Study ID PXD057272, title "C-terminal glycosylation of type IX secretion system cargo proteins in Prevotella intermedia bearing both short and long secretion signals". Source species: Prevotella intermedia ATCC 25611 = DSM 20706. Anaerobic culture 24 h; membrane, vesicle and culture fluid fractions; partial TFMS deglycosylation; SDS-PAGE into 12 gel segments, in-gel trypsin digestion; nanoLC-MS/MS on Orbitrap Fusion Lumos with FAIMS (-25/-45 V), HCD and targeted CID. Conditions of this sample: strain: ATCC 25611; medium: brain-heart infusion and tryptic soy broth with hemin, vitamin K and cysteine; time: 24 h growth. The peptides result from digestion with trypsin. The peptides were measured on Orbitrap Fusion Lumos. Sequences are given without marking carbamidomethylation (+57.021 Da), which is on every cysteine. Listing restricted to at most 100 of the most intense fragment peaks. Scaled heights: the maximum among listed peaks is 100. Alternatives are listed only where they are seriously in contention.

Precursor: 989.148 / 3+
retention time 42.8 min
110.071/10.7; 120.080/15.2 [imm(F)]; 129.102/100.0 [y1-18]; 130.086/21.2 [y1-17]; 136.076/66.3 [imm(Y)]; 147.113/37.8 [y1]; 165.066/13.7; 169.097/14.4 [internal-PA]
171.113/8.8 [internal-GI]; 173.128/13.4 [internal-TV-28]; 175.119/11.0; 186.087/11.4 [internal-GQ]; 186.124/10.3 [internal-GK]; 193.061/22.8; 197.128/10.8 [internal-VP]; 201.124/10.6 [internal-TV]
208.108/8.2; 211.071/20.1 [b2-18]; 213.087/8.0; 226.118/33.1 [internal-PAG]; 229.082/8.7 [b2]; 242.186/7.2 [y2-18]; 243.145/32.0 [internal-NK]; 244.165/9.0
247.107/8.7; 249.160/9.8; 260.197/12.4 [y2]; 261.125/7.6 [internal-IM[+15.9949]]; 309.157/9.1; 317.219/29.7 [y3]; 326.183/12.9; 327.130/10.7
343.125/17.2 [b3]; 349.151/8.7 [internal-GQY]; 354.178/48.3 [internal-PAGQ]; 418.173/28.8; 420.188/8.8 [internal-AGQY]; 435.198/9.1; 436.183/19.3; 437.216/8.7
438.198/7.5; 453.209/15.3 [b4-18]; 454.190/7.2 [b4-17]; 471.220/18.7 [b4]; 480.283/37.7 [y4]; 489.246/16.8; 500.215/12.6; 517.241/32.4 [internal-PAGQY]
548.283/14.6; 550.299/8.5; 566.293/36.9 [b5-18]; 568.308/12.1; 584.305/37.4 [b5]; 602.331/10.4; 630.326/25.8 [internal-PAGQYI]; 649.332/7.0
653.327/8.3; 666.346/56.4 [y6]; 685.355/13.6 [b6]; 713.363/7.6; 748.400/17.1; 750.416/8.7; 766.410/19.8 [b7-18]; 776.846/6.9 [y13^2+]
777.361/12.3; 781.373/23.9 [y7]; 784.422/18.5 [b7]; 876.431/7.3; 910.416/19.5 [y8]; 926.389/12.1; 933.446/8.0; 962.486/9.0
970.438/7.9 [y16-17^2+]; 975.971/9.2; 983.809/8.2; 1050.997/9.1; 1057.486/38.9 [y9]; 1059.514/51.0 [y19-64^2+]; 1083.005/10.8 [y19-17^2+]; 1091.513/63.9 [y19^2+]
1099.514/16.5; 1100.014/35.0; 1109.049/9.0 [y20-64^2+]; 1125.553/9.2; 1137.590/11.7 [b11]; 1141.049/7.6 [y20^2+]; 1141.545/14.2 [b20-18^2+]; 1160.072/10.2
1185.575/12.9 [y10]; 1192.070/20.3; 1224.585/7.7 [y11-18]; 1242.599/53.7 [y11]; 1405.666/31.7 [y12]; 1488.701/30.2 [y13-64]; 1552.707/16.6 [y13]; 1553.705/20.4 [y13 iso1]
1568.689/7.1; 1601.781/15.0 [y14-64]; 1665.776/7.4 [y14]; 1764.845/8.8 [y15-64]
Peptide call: [+42.0106]-EGNKITVPAGQYIM[+15.9949]YGKFEDGEYGIK
Reliability: highly likely
Chemical formula: C134H201N31O43S; Monoisotopic mass: 2964.4215 Da; Backbone bonds with an ion: 20 of 25; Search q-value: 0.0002